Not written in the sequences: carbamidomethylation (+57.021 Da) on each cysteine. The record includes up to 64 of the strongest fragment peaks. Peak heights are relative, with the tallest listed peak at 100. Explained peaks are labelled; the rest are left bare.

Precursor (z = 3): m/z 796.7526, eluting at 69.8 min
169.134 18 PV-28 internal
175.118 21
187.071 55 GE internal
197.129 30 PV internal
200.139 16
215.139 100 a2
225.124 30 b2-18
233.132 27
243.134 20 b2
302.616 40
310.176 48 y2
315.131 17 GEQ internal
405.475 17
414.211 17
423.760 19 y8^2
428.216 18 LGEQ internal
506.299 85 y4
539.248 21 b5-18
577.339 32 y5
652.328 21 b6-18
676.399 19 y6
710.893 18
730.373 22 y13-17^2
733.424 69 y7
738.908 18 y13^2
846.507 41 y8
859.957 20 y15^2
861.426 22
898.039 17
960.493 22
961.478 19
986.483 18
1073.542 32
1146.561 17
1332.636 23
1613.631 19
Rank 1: ELGEQLIENCKEVLGVAPVYK 90%
Calculated mass: 2387.2406 Da
Mass error: -2.0 ppm
Cleavages seen: 9 of 20
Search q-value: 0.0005
Source protein: Fatty acid synthase subunit alpha (ASPBRDRAFT_205359, A0A1L9UUG5)
Taxon: Aspergillus brasiliensis
Measured neutral mass: 2387.236 Da

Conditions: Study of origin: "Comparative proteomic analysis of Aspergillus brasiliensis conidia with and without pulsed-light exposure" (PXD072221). The sample under study is from Aspergillus brasiliensis CBS 101740. Recorded for this sample: strain: CBS 101740; material: conidia; treatment: untreated control; dose: 0 J/cm2. Proteins were digested with trypsin. Data were collected on Q Exactive HF.